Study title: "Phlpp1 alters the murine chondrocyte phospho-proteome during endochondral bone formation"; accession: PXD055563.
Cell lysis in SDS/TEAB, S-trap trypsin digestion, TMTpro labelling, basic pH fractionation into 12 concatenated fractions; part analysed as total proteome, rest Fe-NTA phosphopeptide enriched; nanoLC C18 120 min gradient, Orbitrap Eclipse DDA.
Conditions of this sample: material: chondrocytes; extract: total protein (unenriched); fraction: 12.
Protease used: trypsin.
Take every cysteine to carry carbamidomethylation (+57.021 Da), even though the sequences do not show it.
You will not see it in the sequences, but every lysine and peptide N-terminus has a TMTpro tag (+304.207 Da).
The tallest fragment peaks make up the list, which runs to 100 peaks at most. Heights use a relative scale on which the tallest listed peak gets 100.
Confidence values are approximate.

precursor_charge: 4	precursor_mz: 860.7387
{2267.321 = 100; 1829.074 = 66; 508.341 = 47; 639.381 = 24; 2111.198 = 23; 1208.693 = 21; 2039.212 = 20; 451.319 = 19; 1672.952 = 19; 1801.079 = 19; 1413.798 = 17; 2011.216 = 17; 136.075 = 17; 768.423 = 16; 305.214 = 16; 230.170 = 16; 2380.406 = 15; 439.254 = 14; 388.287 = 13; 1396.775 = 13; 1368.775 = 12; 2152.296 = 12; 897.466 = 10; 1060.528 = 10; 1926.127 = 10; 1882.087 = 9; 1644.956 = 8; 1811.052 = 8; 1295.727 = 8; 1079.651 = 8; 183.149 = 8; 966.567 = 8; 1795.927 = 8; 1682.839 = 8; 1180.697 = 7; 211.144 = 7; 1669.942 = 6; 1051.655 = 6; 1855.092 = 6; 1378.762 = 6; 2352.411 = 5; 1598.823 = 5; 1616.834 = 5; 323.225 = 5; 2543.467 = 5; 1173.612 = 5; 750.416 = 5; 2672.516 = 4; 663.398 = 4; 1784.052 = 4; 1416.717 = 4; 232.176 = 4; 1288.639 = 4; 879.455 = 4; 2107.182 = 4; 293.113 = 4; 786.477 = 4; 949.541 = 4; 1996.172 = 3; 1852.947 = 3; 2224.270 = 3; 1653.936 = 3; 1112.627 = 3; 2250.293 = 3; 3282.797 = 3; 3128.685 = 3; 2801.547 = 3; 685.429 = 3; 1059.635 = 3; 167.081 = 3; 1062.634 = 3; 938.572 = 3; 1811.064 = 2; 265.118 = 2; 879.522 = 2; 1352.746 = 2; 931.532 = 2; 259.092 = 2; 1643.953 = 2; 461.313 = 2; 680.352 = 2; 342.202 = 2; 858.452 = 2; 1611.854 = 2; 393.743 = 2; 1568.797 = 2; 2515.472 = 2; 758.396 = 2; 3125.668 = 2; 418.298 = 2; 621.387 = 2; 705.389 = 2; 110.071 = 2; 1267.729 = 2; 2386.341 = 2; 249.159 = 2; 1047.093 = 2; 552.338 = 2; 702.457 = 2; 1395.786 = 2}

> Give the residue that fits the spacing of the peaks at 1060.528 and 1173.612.
The gap is 113.084, which matches leucine or isoleucine (L/I), residue mass 113.084.

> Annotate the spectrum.
ion	m/z
y1 +K	451.32
y2 +G	508.34
y3 +M	639.38
y4 +E	768.42
y5 +E	897.47
y6 +Y	1060.53
y7 +L	1173.61
y8 +D	1288.64
y11 +PII	1611.85
b1 +R	461.31
b3 +IQ	702.46
b5 +TY	966.57
b6 +L	1079.65
b7 +E	1208.69
b8 +S	1295.73
b9 +T	1396.78
b10 +K	1829.07
b11 +P	1926.13
b12 +I	2039.21
b13 +I	2152.30
b14 +D	2267.32
b15 +L	2380.41
b16 +Y	2543.47
b17 +E	2672.52
b18 +E	2801.55
y4-H2O	750.42
y5-H2O	879.46
b3-NH3	685.43
b4-NH3	786.48
b4-NH3²⁺	393.74
b5-NH3	949.54
b6-NH3	1062.63
b9-H2O	1378.76
b10-H2O	1811.06
b14-NH3	2250.29
a5	938.57
a6	1051.66
a7	1180.70
a8	1267.73
a9	1368.78
a10	1801.08
a12	2011.22
a15	2352.41
a16	2515.47
internal-PI-CO	183.15
internal-PI	211.14
internal-EE	259.09
internal-TY	265.12
internal-YE	293.11
internal-IID	342.20
internal-PIID	439.25
internal-PIIDL	552.34
internal-STK	621.39
immonium Y	136.08
intact tag	305.21

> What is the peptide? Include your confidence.
* RIQTYLESTKPIIDLYEEMGK [secure]

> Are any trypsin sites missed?
The number of missed sites is 1: after R1.

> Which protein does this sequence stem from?
UMP-CMP kinase (Cmpk1, Q9DBP5), residues 151 to 171.